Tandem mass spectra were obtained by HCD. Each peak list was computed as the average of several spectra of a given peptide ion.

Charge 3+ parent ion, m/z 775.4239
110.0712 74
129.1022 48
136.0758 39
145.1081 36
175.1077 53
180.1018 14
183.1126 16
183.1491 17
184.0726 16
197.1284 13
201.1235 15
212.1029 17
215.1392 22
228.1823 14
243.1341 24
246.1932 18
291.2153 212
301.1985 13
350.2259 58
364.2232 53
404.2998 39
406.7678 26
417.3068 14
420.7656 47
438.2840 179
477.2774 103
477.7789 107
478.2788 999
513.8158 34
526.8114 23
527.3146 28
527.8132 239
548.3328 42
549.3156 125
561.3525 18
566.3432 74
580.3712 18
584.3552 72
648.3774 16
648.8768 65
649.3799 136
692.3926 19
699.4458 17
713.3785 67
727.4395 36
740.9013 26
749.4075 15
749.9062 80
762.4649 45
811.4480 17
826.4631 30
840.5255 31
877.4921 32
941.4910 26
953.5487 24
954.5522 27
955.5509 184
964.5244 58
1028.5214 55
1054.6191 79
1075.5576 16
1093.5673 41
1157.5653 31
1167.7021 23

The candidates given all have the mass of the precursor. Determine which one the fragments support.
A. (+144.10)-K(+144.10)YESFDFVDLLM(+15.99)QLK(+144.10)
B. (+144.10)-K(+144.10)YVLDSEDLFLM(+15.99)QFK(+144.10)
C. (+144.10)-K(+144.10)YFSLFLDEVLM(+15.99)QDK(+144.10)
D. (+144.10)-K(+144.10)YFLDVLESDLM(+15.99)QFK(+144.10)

D
b and y ions that find a matching peak: 4 for A, 8 for B, 5 for C and 23 for D.

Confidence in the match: very strong, 99%
Fragment matches: 136.0758 Y immonium | 145.1081 whole tag | 215.1392 int LE-CO | 243.1341 int LE | 291.2153 y1 | 364.2232 b3^2 | 417.3068 b1 | 420.7656 b4^2 | 438.2840 y2 | 478.2788 b5^2 | 527.8132 b6^2 | 548.3328 y3-H2O | 549.3156 y3-NH3 | 566.3432 y3 | 580.3712 b2 | 584.3552 b7^2 | 648.8768 b8^2 | 649.3799 y4-CH4SO | 692.3926 b9^2 | 699.4458 a3 | 713.3785 y4 | 727.4395 b3 | 740.9013 b10-H2O^2 | 749.9062 b10^2 | 762.4649 y5-CH4SO | 826.4631 y5 | 840.5255 b4 | 877.4921 y6-CH4SO | 941.4910 y6 | 955.5509 b5 | 964.5244 y7-CH4SO | 1028.5214 y7 | 1054.6191 b6 | 1093.5673 y8-CH4SO | 1157.5653 y8 | 1167.7021 b7